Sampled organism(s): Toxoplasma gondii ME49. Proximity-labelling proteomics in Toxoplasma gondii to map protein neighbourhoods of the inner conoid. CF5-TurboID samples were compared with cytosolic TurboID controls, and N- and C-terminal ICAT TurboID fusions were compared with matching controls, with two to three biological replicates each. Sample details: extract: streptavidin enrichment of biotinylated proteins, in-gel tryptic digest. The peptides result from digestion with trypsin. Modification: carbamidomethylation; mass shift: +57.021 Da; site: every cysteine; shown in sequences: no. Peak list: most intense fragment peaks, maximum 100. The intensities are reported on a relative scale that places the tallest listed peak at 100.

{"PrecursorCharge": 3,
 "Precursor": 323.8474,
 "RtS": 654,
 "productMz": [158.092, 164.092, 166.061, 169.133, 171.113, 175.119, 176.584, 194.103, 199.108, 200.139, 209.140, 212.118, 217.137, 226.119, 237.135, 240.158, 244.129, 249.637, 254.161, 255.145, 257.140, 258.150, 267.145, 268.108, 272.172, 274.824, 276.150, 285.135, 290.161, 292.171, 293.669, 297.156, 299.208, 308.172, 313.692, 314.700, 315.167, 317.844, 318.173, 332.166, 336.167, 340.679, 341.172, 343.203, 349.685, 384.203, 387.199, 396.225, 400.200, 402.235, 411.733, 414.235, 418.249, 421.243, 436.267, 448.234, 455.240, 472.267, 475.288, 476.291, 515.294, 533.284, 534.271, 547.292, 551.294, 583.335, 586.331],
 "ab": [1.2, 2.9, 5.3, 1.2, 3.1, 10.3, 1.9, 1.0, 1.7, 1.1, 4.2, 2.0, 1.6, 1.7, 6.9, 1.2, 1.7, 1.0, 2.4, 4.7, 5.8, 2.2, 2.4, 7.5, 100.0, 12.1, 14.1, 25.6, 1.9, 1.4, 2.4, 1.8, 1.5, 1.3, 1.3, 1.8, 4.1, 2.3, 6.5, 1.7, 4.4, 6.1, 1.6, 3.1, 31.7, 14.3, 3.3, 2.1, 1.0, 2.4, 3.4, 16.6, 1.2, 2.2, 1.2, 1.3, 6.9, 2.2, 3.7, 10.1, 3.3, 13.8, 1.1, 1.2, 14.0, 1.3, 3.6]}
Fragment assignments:
| m/z | ion |
|---|---|
| 158.092 | y1-NH3+ |
| 171.113 | VA internal |
| 175.119 | y1+ |
| 194.103 | y3++ |
| 200.139 | AK internal |
| 209.140 | HV-CO internal |
| 237.135 | HV internal |
| 244.129 | KD internal |
| 249.637 | y4-NH3++ |
| 254.161 | y2-H2O+ |
| 255.145 | y2-NH3+ |
| 257.140 | a2+ |
| 258.150 | y4++ |
| 272.172 | y2+ |
| 274.824 | y7+++ |
| 285.135 | b2+ |
| 292.171 | b5++ |
| 293.669 | y5++ |
| 299.208 | VAK internal |
| 308.172 | HVA internal |
| 315.167 | AKD internal |
| 317.844 | precursor-H2O+++ |
| 318.173 | precursor-NH3+++ |
| 340.679 | b6-H2O++ |
| 341.172 | b6-NH3++ |
| 343.203 | y6++ |
| 349.685 | b6++ |
| 384.203 | b3+ |
| 387.199 | y3+ |
| 411.733 | y7++ |
| 414.235 | VAKD internal |
| 436.267 | HVAK internal |
| 455.240 | b4+ |
| 515.294 | y4+ |
| 583.335 | b5+ |
| 586.331 | y5+ |
Leading candidate: FHVAKDPR, probability 0.99
Monoisotopic mass: 968.5192 Da | Precursor error: +1.2 ppm | Share of listed intensity explained: 73% | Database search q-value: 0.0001 | Organism: Toxoplasma gondii | Precursor neutral mass: 968.520 Da